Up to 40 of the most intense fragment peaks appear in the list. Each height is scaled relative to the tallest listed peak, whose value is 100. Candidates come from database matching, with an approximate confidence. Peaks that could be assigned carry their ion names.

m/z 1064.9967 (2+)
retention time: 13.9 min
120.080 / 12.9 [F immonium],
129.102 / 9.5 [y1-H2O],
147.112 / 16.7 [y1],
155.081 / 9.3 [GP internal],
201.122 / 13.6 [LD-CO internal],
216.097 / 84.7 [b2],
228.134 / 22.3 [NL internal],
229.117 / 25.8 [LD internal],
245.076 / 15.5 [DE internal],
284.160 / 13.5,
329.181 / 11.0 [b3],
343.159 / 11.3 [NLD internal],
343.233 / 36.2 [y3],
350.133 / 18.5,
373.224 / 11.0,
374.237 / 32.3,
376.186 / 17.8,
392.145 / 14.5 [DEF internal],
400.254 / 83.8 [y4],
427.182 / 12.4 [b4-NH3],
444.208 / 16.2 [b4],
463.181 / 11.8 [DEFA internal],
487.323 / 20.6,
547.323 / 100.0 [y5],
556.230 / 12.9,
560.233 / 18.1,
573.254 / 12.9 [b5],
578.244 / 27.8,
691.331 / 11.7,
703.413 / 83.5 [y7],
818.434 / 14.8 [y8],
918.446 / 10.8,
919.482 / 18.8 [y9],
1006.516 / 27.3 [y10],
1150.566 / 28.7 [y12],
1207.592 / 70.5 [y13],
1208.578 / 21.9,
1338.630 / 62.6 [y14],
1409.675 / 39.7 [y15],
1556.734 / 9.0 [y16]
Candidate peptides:
  TNLDEFAMGSGSTDGVFGPVK, 0.99
Mods: none
Calculated mass: 2127.9783 Da
Precursor error: +0.3 ppm
Share of listed intensity explained: 80%
Bonds covered: 16 of 20
Observed mass: 2127.979 Da

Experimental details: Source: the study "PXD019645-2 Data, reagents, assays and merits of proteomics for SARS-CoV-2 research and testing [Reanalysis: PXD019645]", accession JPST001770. The digest was prepared with trypsin. The instrument was Orbitrap Fusion Lumos.